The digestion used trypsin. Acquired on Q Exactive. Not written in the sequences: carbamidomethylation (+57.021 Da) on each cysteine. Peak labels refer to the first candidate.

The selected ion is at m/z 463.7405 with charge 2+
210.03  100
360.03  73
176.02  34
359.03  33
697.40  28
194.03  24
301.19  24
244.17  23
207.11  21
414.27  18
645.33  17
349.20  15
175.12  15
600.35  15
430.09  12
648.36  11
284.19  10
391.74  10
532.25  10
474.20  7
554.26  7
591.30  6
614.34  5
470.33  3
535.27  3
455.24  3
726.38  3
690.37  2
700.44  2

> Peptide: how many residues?
Peptide length = 8 residues.

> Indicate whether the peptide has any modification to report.
No, there is none to report.

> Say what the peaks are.
244.17 → y2
301.19 → y3
349.20 → y6(2+)
414.27 → y4
600.35 → y5
697.40 → y6

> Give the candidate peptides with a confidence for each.
DNPWLGPK - 0.99

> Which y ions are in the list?
y2, y3, y4, y5 and y6.

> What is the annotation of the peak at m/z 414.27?
At m/z 414.27 the ion is y4, which denotes the last 4 residues (LGPK), charge 1+.